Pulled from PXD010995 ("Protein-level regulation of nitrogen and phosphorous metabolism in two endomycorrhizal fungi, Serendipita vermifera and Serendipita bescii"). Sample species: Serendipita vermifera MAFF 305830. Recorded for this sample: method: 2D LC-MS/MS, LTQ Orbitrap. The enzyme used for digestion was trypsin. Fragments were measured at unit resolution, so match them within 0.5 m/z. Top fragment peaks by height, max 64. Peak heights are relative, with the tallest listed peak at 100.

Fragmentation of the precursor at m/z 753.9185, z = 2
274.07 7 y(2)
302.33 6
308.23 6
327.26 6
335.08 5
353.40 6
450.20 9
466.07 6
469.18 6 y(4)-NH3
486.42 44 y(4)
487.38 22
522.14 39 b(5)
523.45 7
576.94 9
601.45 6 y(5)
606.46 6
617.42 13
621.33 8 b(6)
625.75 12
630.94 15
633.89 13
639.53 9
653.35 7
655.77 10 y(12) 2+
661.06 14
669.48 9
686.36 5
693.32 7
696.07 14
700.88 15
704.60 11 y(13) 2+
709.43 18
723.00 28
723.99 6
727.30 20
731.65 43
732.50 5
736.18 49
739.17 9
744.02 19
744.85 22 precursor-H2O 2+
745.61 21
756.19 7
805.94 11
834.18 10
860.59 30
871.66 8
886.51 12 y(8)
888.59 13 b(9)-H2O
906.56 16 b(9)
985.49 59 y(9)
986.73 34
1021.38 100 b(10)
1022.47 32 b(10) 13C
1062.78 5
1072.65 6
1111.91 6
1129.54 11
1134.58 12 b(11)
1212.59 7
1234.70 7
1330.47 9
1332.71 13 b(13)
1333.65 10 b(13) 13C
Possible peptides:
- VPTSDVSVVDLVVR + a sodium ion in place of a proton (+21.982 Da) (site open) - good
Organism: Serendipita vermifera